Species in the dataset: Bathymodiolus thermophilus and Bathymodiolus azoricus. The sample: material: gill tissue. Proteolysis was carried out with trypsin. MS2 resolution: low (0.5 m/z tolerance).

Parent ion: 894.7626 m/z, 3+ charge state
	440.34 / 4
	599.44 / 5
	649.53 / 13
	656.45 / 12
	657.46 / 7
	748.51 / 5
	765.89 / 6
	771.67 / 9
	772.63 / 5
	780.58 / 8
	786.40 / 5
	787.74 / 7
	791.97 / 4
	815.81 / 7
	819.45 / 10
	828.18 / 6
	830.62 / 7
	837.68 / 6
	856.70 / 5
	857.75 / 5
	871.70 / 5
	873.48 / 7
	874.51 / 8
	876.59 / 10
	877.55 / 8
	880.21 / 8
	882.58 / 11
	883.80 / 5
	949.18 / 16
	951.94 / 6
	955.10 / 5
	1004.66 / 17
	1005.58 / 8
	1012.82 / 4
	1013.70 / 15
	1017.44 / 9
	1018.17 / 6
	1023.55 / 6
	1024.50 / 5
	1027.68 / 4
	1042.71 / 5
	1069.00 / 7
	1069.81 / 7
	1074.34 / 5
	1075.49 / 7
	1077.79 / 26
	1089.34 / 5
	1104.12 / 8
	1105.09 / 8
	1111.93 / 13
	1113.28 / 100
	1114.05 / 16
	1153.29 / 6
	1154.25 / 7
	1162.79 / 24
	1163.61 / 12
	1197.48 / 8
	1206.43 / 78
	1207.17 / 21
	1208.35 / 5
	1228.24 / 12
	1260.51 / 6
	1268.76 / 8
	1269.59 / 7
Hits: {"DGVSVAQEIELENKFENMGAQM[Oxidation]VK": "85%", "DGVSVAQEIELENKFENM[Oxidation]GAQMVK": "10%"}
Error: -0.6 ppm | Intensity explained: 52% | Cleavages seen: 12 of 23 | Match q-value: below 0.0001 | Measured neutral mass: 2681.266 Da
Fragment annotation (best match):
	440.34 / 4 ?
	599.44 / 5 ?
	649.53 / 13 y(6)
	656.45 / 12 ?
	657.46 / 7 ?
	748.51 / 5 ?
	765.89 / 6 ?
	771.67 / 9 y(13)++
	772.63 / 5 ?
	780.58 / 8 y(7)
	786.40 / 5 b(8)
	787.74 / 7 ?
	791.97 / 4 ?
	815.81 / 7 ?
	819.45 / 10 ?
	828.18 / 6 y(14)++
	830.62 / 7 b(15)++
	837.68 / 6 ?
	856.70 / 5 ?
	857.75 / 5 ?
	871.70 / 5 ?
	873.48 / 7 ?
	874.51 / 8 ?
	876.59 / 10 ?
	877.55 / 8 ?
	880.21 / 8 ?
	882.58 / 11 ?
	883.80 / 5 ?
	949.18 / 16 y(16)++
	951.94 / 6 b(17)++
	955.10 / 5 ?
	1004.66 / 17 y(17)-H2O++
	1005.58 / 8 ?
	1012.82 / 4 ?
	1013.70 / 15 y(17)++
	1017.44 / 9 b(18)++
	1018.17 / 6 ?
	1023.55 / 6 y(9)
	1024.50 / 5 y(9) isotope
	1027.68 / 4 ?
	1042.71 / 5 ?
	1069.00 / 7 ?
	1069.81 / 7 ?
	1074.34 / 5 ?
	1075.49 / 7 ?
	1077.79 / 26 y(18)++
	1089.34 / 5 ?
	1104.12 / 8 y(19)-H2O++
	1105.09 / 8 ?
	1111.93 / 13 ?
	1113.28 / 100 y(19)++
	1114.05 / 16 ?
	1153.29 / 6 ?
	1154.25 / 7 ?
	1162.79 / 24 y(20)++
	1163.61 / 12 ?
	1197.48 / 8 ?
	1206.43 / 78 y(21)++
	1207.17 / 21 ?
	1208.35 / 5 ?
	1228.24 / 12 ?
	1260.51 / 6 ?
	1268.76 / 8 b(23)++
	1269.59 / 7 ?